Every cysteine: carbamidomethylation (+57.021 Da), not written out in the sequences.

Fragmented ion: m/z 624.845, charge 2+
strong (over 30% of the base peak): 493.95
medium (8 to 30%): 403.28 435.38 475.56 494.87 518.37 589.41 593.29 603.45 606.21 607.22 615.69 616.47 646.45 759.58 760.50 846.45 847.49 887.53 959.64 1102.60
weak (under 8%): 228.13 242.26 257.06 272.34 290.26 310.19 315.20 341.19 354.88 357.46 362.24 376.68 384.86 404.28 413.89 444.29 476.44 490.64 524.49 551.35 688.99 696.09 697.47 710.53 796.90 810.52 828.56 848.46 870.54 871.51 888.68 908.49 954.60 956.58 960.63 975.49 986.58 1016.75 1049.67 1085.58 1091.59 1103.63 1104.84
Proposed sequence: FDVQLKDLE[Methyl]K - 90%
Modifications: methylation on E9 | Bond coverage: 8 of 9 | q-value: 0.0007 | Protein: Small ribosomal subunit protein uS8 (RPS15A, P62244) | Species: Homo sapiens | Measured neutral mass: 1247.675 Da | Stretches of unproven order: F1-D2
Annotated peaks:
y2 290.26
b3 362.24
y3 403.28
y3 13C 404.28
y7-H2O++ 435.38
y8++ 493.95
y4 518.37
b5 603.45
precursor-H2O++ 615.69
y5 646.45
y6 759.58
y6 13C 760.50
b7-H2O 828.56
b7 846.45
b7 13C 847.49
y7-NH3 870.54
y7-NH3 13C 871.51
y7 887.53
y7 13C 888.68
b8 959.64
b8 13C 960.63
y8 986.58
b9-NH3 1085.58
b9 1102.60
b9 13C 1103.63

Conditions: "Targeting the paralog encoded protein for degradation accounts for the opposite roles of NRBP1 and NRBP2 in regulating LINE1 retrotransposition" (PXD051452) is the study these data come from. This one is from Homo sapiens. Sample conditions: strain: MCF-7; material: cells; extract: immunoprecipitate, in-gel trypsin digest. The protein sample was treated with trypsin for digestion. Low-resolution MS/MS; allow 0.5 m/z on fragment masses.